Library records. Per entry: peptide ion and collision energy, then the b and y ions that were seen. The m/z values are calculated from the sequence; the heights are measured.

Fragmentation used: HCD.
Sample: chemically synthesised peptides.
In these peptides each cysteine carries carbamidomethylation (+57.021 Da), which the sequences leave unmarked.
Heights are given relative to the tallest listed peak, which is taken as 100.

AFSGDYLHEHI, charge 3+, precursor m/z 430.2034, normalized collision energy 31
535.749: 100.0 (y9++), 535.262: 85.1 (y4), 269.161: 65.2 (y2), 492.233: 47.2 (y8++), 648.346: 43.0 (y5), 219.113: 33.8 (b2), 398.203: 32.3 (y3), 463.722: 28.9 (y7++)
132.102: 28.7 (y1), 406.208: 27.9 (y6++), 811.410: 22.9 (y6), 926.437: 14.1 (y7), 983.458: 13.9 (y8), 324.677: 10.2 (y5++), 1070.490: 6.9 (y9), 268.135: 6.5 (y4++)
609.283: 5.3 (y10++), 306.145: 2.4 (b3)

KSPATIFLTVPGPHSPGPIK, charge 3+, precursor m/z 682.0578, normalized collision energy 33
986.542: 100.0 (y10), 493.775: 63.8 (y10++), 511.324: 26.8 (y5), 598.356: 23.1 (y6), 745.424: 15.5 (b7), 959.556: 12.4 (b9), 889.489: 12.0 (y9), 147.113: 12.0 (y1)
858.508: 9.6 (b8), 1186.658: 8.8 (y12), 832.468: 8.2 (y8), 445.248: 7.6 (y9++), 416.737: 7.6 (y8++), 216.134: 5.7 (b2), 1058.625: 5.5 (b10), 723.909: 5.2 (y14++)
1085.610: 4.8 (y11), 485.272: 4.6 (b5), 650.375: 4.4 (y13++), 414.271: 4.0 (y4), 844.462: 3.6 (b17++), 373.216: 3.6 (b7++), 543.309: 3.5 (y11++), 368.211: 3.4 (y7++)
1446.810: 3.3 (y14), 735.415: 3.2 (y7), 1299.742: 2.8 (y13), 915.020: 2.7 (y18++), 384.224: 2.5 (b4), 357.250: 2.5 (y3), 480.282: 1.4 (b9++), 243.140: 1.1 (b5++)
260.197: 0.9 (y2), 157.097: 0.9 (b3++)

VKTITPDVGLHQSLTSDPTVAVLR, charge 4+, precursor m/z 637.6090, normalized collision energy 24
896.976: 100.0 (b17++), 378.242: 92.2 (y7++), 458.309: 88.9 (y4), 557.377: 51.3 (y5), 745.422: 25.0 (b14++), 387.271: 22.9 (y3), 228.171: 22.7 (b2), 996.026: 18.0 (b19++)
795.946: 13.3 (b15++), 688.880: 12.0 (b13++), 762.412: 11.0 (y14++), 697.376: 10.8 (b20+++), 279.192: 9.3 (y5++), 543.350: 8.1 (b5), 664.353: 8.0 (b19+++), 839.462: 7.8 (b16++)
175.119: 6.9 (y1), 530.966: 6.8 (b15+++), 630.670: 6.7 (b18+++), 288.203: 6.4 (y2), 442.302: 5.0 (b4), 1045.560: 4.8 (b20++), 598.320: 4.1 (b17+++), 435.756: 4.0 (y8++)
870.504: 3.6 (y8), 774.088: 3.5 (y22+++), 645.364: 3.4 (b12++), 329.218: 3.4 (b3), 847.465: 3.2 (y16++), 957.536: 3.0 (y9), 1003.039: 2.9 (y19++), 721.055: 2.5 (b21+++)
459.589: 2.0 (b13+++), 1024.604: 1.9 (b10), 702.711: 1.6 (y20+++), 427.753: 1.6 (b8++), 669.029: 1.4 (y19+++)

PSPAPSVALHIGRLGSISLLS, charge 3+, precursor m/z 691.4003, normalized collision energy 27
944.554: 100.0 (y19++), 945.573: 52.6 (y9), 860.509: 52.5 (y17++), 185.092: 46.9 (b2), 927.533: 29.2 (b19++), 870.991: 18.8 (b18++), 988.070: 17.7 (y20++), 219.134: 16.2 (y2)
827.475: 12.0 (b17++), 353.182: 9.5 (b4), 1002.594: 9.0 (y10), 479.261: 7.3 (b10++), 619.366: 7.2 (y6), 1115.678: 7.0 (y11), 896.028: 6.8 (y18++), 110.071: 6.4 (imm. H)
535.803: 5.3 (b11++), 770.933: 2.4 (b16++), 419.250: 2.1 (y4), 106.050: 2.0 (y1)

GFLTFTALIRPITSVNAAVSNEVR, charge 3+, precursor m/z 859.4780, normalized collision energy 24
1006.068: 100.0 (y19++), 1079.603: 74.1 (y20++), 1130.126: 70.2 (y21++), 806.942: 69.3 (y15++), 955.545: 63.3 (y18++), 863.484: 62.0 (y16++), 920.026: 56.2 (y17++), 959.490: 43.0 (y9)
774.410: 40.2 (y7), 703.373: 36.7 (y6), 604.305: 29.9 (y5), 728.891: 28.2 (y14++), 419.229: 23.5 (b4), 845.448: 21.7 (y8), 318.181: 18.5 (b3), 1120.651: 17.9 (b10)
902.012: 15.5 (b17++), 205.097: 15.0 (b2), 1058.559: 13.9 (y10), 175.119: 13.9 (y1), 566.297: 13.6 (b5), 937.530: 10.6 (b18++), 738.382: 10.3 (b7), 1186.668: 8.8 (y22++)

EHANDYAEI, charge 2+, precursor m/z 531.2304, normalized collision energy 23
930.359: 100.0 (b8), 801.316: 76.6 (b7), 132.102: 61.0 (y1), 730.279: 47.9 (b6), 401.162: 21.2 (b7++), 465.683: 19.4 (b8++), 261.145: 16.9 (y2), 338.146: 6.8 (b3)

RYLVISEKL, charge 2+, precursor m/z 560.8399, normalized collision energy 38
861.483: 100.0 (b7), 532.324: 89.1 (b4), 645.408: 54.6 (b5), 732.440: 51.9 (b6), 260.197: 40.3 (y2), 433.256: 21.6 (b3), 989.578: 12.6 (b8), 320.172: 6.1 (b2)
476.271: 6.0 (y4), 132.102: 5.4 (y1), 389.239: 2.7 (y3), 366.724: 2.0 (b6++), 495.293: 1.6 (b8++), 266.666: 1.1 (b4++)

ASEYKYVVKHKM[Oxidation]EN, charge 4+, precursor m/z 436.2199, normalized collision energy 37
133.061: 100.0 (y1), 674.293: 72.0 (y5), 159.076: 51.2 (b2), 537.234: 46.1 (y4), 582.298: 45.1 (y9++), 337.650: 38.5 (y5++), 802.388: 31.8 (y6), 409.139: 27.4 (y3)
451.232: 23.7 (y7++), 646.345: 22.9 (y10++), 901.456: 19.6 (y7), 401.697: 18.7 (y6++), 500.766: 17.3 (y8++), 727.877: 13.4 (y11++), 1163.588: 12.1 (y9), 262.103: 9.1 (y2)
288.119: 8.2 (b3), 557.612: 8.1 (y13+++), 1000.524: 7.9 (y8), 485.587: 6.7 (y11+++), 421.208: 4.7 (b7++), 388.534: 1.6 (y9+++)

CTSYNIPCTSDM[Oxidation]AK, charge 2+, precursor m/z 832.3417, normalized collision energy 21
925.375: 100.0 (y8), 739.308: 35.9 (b6), 1152.502: 8.6 (y10), 626.224: 7.9 (b5), 1038.459: 7.3 (y9), 262.086: 5.4 (b2), 1402.598: 3.7 (y12), 349.118: 2.6 (b3)
1315.566: 2.6 (y11), 512.181: 2.1 (b4), 668.292: 2.0 (y6), 567.244: 1.9 (y5), 828.323: 1.8 (y7), 701.802: 1.4 (y12++), 480.212: 0.5 (y4), 836.361: 0.5 (b7)
365.185: 0.5 (y3), 1097.439: 0.5 (b9), 996.391: 0.4 (b8), 752.326: 0.3 (y13++)

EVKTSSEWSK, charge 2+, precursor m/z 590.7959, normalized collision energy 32
824.378: 100.0 (y7), 723.331: 52.1 (y6), 476.740: 51.8 (y8++), 147.113: 44.1 (y1), 234.145: 44.0 (y2), 952.473: 33.9 (y8), 420.224: 26.6 (y3), 636.299: 14.8 (y5)
526.275: 11.5 (y9++), 229.118: 7.7 (b2), 549.267: 6.9 (y4), 1034.479: 3.6 (b9), 458.261: 3.3 (b4), 761.368: 3.3 (b7), 357.213: 2.1 (b3), 947.447: 1.6 (b8)